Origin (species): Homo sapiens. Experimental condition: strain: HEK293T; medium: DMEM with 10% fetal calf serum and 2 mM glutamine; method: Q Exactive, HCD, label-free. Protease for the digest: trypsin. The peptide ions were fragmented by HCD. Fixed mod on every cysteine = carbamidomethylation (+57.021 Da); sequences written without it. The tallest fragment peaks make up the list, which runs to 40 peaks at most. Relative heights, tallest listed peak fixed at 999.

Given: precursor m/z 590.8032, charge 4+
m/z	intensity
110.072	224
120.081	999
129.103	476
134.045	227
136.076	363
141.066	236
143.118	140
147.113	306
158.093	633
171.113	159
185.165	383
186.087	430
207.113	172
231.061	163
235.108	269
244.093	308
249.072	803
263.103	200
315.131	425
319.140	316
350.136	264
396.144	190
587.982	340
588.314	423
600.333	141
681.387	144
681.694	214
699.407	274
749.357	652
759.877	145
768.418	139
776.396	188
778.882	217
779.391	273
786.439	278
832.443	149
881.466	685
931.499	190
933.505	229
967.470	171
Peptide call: NADQAVPLHLACQQGHFQVVK
How sure: 60%
Could also be: anything else (confidence 40%)
Marked peaks:
110.072	224	Imm-H
120.081	999	Imm-F
129.103	476	y1-H2O
134.045	227	none
136.076	363	none
141.066	236	none
143.118	140	none
147.113	306	y1
158.093	633	a2
171.113	159	none
185.165	383	none
186.087	430	b2
207.113	172	none
231.061	163	none
235.108	269	none
244.093	308	none
249.072	803	none
263.103	200	none
315.131	425	internal ADQ
319.140	316	none
350.136	264	none
396.144	190	none
587.982	340	y15^3+
588.314	423	y15^3+ M+1
600.333	141	none
681.387	144	none
681.694	214	none
699.407	274	none
749.357	652	none
759.877	145	none
768.418	139	none
776.396	188	y13^2+
778.882	217	none
779.391	273	none
786.439	278	none
832.443	149	none
881.466	685	y15^2+
931.499	190	none
933.505	229	none
967.470	171	none